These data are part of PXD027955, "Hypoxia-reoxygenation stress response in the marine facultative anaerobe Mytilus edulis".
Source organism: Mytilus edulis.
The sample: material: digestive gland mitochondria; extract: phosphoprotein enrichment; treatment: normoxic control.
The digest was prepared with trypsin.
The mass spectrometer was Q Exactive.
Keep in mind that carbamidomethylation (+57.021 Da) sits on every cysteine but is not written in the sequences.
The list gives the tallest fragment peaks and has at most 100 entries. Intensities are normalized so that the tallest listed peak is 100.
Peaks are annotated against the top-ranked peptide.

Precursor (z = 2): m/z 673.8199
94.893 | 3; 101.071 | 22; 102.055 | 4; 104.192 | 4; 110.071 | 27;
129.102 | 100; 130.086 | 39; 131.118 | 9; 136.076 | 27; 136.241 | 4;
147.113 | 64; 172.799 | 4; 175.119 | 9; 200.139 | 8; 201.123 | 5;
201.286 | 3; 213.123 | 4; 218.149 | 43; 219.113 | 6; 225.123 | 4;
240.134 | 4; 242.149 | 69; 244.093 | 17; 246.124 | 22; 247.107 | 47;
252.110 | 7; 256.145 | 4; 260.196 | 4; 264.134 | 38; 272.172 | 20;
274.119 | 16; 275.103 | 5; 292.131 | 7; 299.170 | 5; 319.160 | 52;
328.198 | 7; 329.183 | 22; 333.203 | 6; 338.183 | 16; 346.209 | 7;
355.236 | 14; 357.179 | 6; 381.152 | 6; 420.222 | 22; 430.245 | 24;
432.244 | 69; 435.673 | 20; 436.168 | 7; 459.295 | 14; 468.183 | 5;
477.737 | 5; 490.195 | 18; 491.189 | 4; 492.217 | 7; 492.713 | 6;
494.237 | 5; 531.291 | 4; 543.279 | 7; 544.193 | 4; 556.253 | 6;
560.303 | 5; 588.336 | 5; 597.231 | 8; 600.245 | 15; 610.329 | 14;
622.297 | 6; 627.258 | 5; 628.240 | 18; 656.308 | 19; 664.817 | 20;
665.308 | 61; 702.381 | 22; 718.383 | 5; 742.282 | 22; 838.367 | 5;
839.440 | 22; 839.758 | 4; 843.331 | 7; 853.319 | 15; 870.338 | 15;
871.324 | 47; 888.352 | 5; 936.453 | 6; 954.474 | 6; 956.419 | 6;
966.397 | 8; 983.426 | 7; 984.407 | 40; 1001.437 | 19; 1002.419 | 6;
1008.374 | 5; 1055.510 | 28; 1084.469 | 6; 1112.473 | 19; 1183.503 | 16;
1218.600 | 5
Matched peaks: {"a1": 101.071, "imm. E": 102.055, "imm. H": 110.071, "y1-H2O": 129.102, "y1-NH3": 130.086, "imm. Y": 136.076, "y1": 147.113, "y2-H2O": 200.139, "y2-NH3": 201.123, "y2": 218.149, "int LQ": 242.149, "int NE": 244.093, "int HN": 252.110, "a2": 264.134, "b2-H2O": 274.119, "b2-NH3": 275.103, "b2": 292.131, "y3-H2O": 328.198, "y3-NH3": 329.183, "y3": 346.209, "int NEL": 357.179, "int HNE": 381.152, "y7(2+)": 420.222, "b7-H2O(2+)": 435.673, "b7-NH3(2+)": 436.168, "y4": 459.295, "int TDHN": 468.183, "y8(2+)": 477.737, "b4-H2O": 490.195, "b8-H2O(2+)": 492.217, "b8-NH3(2+)": 492.713, "int HNEL": 494.237, "y5": 588.336, "b5-H2O": 627.258, "b5-NH3": 628.240, "prec-H2O(2+)": 664.817, "prec-NH3(2+)": 665.308, "y6": 702.381, "b6-NH3": 742.282, "y7": 839.440, "b7-H2O": 870.338, "b7-NH3": 871.324, "b7": 888.352, "y8-H2O": 936.453, "y8": 954.474, "b8-H2O": 983.426, "b8-NH3": 984.407, "b8": 1001.437, "y9": 1055.510, "b9-NH3": 1112.473, "b10-NH3": 1183.503}
Top candidate: QYTDHNELQAK
Est. probability: 0.99
Modified residues: none | Precursor error: -0.7 ppm | Matched intensity: 67% | Cleavages seen: 9 of 10 | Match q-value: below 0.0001 | Taxon: Mytilus edulis | Measured neutral mass: 1345.625 Da